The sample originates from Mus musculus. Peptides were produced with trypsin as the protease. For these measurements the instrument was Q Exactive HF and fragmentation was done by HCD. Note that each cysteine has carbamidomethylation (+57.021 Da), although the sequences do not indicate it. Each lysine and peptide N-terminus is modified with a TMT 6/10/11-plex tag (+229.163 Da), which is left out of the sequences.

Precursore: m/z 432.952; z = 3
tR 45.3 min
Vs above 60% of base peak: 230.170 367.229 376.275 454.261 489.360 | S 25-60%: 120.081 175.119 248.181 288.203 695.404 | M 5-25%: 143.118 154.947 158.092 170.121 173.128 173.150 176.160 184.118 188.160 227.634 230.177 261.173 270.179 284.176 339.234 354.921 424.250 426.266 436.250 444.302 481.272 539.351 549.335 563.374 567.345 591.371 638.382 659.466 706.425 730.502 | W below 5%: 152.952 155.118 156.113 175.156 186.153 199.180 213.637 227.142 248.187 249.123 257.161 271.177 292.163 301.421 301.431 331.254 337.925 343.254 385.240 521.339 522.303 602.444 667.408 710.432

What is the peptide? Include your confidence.
HSIAGIIK - 99%

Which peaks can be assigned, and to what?
| m/z | ion |
|---|---|
| 184.12 | b1(2+) |
| 227.63 | b2(2+) |
| 230.17 | intact tag |
| 284.18 | b3(2+) |
| 339.23 | a1 |
| 367.23 | b1 |
| 376.28 | y1 |
| 426.27 | a2 |
| 436.25 | b2-H2O |
| 454.26 | b2 |
| 489.36 | y2 |
| 539.35 | a3 |
| 549.34 | b3-H2O |
| 567.35 | b3 |
| 602.44 | y3 |
| 638.38 | b4 |
| 659.47 | y4 |
| 667.41 | a5 |
| 695.40 | b5 |
| 730.50 | y5 |